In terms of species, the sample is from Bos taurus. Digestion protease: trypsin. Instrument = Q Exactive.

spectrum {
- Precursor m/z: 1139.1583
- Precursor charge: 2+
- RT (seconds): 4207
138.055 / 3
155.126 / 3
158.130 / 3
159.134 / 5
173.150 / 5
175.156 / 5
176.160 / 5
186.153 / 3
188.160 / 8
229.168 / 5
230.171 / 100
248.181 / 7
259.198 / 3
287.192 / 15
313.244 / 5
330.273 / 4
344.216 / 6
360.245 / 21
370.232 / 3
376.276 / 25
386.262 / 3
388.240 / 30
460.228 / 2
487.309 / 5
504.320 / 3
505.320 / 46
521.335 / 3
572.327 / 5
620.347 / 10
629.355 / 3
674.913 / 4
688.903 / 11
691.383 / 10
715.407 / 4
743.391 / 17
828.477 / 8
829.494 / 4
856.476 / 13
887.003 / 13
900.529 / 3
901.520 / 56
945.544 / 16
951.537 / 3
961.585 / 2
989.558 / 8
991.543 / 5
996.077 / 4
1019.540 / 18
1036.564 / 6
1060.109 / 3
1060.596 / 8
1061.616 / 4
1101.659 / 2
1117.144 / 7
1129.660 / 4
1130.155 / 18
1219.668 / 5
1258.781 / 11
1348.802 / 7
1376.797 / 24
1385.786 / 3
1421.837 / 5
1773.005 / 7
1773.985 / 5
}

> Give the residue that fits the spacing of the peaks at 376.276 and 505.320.
Subtraction gives 129.044, which matches the residue mass of glutamate (E) (129.043).

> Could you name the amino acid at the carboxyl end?
That is lysine (K).

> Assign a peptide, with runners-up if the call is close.
[+229.1629]-GTPSGNLYK[+229.1629]PLADEK[+229.1629] (very strong)

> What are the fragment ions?
mz,ion
230.17,intact tag
259.20,a1
287.19,b1
360.25,a2
370.23,b2-H2O
376.28,y1
388.24,b2
487.31,y2-H2O
505.32,y2
572.33,b4
620.35,y3
688.90,b9(2+)
691.38,y4
743.39,b6
828.48,a7
829.49,b12(2+)
856.48,b7
887.00,b13(2+)
901.52,y6
945.54,y13(2+)
991.54,a8
996.08,y14(2+)
1019.54,b8
1130.16,prec-H2O(2+)
1258.78,y7
1348.80,a9
1376.80,b9
1421.84,y8
1773.01,b13

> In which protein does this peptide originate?
CD5 molecule like (CD5L, A6QNW7), residues 72 to 86; the same sequence is also encoded elsewhere (other genes: 1).

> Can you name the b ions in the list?
b1, b2, b4, b6, b7, b8, b9, b12 and b13.